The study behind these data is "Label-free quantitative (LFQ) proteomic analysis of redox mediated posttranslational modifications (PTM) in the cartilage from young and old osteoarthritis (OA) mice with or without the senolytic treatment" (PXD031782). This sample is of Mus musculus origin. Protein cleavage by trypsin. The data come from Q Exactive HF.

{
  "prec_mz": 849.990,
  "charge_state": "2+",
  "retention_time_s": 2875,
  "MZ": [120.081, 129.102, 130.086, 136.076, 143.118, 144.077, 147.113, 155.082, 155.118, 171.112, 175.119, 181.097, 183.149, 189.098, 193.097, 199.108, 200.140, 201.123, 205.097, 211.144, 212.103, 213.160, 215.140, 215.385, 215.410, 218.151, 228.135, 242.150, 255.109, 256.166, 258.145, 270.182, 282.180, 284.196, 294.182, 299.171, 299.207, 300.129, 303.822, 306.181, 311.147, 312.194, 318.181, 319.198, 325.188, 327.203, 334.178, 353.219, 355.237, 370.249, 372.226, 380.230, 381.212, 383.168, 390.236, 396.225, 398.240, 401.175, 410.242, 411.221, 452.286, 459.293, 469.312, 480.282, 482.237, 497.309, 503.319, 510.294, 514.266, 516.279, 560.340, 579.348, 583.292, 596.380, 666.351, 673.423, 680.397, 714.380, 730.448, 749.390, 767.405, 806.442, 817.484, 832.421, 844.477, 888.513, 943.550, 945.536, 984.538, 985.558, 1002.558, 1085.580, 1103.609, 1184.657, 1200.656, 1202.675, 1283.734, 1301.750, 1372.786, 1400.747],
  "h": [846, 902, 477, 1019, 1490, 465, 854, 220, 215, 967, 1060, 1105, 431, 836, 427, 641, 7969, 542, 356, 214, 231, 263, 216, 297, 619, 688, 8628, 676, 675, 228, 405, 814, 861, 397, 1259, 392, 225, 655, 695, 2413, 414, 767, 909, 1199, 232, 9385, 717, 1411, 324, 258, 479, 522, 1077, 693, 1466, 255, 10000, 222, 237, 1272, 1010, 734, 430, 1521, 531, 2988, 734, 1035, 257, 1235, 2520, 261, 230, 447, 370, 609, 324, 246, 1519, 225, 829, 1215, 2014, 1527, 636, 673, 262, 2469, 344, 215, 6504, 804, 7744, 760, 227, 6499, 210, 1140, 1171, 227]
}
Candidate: (+57.02)-GLVAVVTGGASGLGLATAK (tentative)
Precursor neutral mass: 1697.965 Da
Matched peaks: 129.10 [y1-H2O], 130.09 [y1-NH3], 143.12 [internal VA-CO], 147.11 [y1], 171.11 [internal VA], 200.14 [a2], 201.12 [y2-NH3], 213.16 [internal LV], 218.15 [y2], 228.14 [b2], 242.15 [internal GLA], 258.15 [internal VTG], 270.18 [internal VAV], 284.20 [internal LVA], 299.21 [a3], 319.20 [y3], 327.20 [b3], 355.24 [internal LGLA], 372.23 [y4-H2O], 380.23 [b4-H2O], 390.24 [y4], 398.24 [b4], 469.31 [a5], 497.31 [b5], 503.32 [y5], 560.34 [y6], 596.38 [b6], 673.42 [y7], 730.45 [y8], 817.48 [y9], 888.51 [y10], 945.54 [y11], 1002.56 [y12], 1103.61 [y13], 1184.66 [y14-H2O], 1202.68 [y14], 1283.73 [y15-H2O], 1301.75 [y15], 1372.79 [y16]